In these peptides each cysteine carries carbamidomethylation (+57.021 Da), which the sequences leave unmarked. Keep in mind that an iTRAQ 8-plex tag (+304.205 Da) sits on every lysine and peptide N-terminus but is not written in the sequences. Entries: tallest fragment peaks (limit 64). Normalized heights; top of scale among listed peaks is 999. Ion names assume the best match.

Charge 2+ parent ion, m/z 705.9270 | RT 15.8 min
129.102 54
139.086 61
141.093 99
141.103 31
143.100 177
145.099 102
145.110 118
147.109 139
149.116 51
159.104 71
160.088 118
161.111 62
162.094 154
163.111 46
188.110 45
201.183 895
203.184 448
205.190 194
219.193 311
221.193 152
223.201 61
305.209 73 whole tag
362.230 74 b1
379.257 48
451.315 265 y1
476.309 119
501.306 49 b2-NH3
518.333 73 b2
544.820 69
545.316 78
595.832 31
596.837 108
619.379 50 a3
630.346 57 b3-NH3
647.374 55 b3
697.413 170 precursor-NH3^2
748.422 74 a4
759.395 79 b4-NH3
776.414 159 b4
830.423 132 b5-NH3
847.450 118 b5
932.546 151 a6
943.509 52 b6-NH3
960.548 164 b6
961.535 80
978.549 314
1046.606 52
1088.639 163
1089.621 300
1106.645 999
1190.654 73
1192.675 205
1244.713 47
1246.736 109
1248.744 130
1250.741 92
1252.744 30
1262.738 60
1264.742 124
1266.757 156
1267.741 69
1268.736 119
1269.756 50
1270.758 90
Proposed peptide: GREEAIK (0.98)
Modifications: only the fixed ones
Monoisotopic mass: 1409.8452 Da
Explained intensity: 20%
Bonds covered: 6 of 6
Protein's organism: Homo sapiens
Measured neutral mass: 1409.839 Da

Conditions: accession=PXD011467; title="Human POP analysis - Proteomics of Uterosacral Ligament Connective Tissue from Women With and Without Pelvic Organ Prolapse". Species of origin: Homo sapiens. Sample details: material: uterosacral ligament connective tissue. Digestion: trypsin. Instrument | Q Exactive.